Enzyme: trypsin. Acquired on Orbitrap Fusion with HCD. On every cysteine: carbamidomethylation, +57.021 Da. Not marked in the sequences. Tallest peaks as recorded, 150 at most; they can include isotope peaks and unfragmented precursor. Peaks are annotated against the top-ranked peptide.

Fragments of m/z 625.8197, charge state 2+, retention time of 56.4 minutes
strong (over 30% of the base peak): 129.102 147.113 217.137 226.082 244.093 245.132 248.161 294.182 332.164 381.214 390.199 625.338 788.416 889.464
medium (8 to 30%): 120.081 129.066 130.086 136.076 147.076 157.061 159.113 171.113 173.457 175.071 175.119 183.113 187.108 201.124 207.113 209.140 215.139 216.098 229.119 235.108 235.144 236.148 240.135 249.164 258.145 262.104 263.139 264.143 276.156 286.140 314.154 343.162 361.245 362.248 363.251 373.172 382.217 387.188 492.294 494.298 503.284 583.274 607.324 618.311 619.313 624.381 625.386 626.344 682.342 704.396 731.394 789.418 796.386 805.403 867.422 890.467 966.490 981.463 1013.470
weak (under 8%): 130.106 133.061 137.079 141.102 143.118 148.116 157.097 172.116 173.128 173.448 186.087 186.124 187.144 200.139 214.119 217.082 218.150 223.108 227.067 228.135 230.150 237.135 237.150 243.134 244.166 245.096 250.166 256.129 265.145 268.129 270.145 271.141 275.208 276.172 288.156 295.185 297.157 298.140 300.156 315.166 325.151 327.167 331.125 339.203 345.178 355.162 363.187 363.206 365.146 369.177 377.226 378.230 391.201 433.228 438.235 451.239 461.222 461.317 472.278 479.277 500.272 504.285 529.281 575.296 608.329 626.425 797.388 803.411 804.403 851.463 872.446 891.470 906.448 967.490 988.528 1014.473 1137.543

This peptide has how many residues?
Length: 12 residues.

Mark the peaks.
147.113 (y(1) +K) | 248.161 (y(2) +T) | 363.187 (y(3) +D) | 583.274 (y(5) +GY) | 682.342 (y(6) +V) | 796.386 (y(7) +N) | 867.422 (y(8) +A) | 981.463 (y(9) +N) | 171.113 (b(2) +IG) | 129.102 (y(1)-H2O) | 130.086 (y(1)-NH3) | 230.150 (y(2)-H2O) | 345.178 (y(3)-H2O) | 438.235 (b(5)-NH3) | 143.118 (a(2)) | 136.076 (immonium Y) | 130.106 (y(1)-H2O M+1) | 137.079 (immonium Y M+1) | 148.116 (y(1) M+1) | 249.164 (y(2) M+1) | 250.166 (y(2) M+2) | 797.388 (y(7) M+1)

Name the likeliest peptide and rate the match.
IGVNANVGYDTK
Estimated confidence: 90%
Likely also present: SSSVTGIDINEK [z=2] - 175.071 (b(2)) | 262.104 (b(3)) | 276.156 (y(2)) | 390.199 (y(3)) | 503.284 (y(4)) | 618.311 (y(5)) | 731.394 (y(6)) | 788.416 (y(7)) | 889.464 (y(8)) | 988.528 (y(9))